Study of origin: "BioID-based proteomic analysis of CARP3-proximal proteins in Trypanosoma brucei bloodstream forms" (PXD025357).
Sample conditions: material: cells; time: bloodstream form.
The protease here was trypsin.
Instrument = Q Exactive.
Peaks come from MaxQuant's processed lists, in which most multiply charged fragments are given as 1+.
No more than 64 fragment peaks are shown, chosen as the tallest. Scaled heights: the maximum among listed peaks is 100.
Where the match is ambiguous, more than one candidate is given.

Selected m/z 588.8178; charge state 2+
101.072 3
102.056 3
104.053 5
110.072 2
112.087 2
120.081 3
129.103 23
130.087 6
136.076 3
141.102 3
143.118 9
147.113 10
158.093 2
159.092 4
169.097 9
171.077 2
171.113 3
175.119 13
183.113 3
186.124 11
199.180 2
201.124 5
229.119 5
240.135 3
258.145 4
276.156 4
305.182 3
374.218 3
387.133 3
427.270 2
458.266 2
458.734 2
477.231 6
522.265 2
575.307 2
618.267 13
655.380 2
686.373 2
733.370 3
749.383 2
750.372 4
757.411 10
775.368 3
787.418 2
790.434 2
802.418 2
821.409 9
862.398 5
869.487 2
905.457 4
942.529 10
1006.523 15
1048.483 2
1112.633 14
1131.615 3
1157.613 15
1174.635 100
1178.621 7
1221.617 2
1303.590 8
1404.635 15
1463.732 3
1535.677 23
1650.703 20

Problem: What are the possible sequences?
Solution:
- GIK(cam)ALDM(ox)VEK 90%

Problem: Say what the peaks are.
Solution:
102.056	immonium E
104.053	immonium M
129.103	y1-H2O
130.087	y1-NH3
143.118	a2
147.113	y1
171.113	b2
258.145	y2-H2O
276.156	y2
427.270	b4
522.265	y4
655.380	b6
686.373	y6-CH4SO
750.372	y6
757.411	y7-CH4SO
802.418	b7
821.409	y7
942.529	y8-CH4SO
1006.523	y8

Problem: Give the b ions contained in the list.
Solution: b2, b4, b6 and b7.

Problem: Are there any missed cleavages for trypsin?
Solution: No site was missed.

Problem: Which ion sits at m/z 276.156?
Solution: mz=276.156; ion=y2; description=the last 2 residues (EK), charge 1+

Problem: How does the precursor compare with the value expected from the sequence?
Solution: The m/z should be 588.8183 in theory, so the error is -0.8 ppm.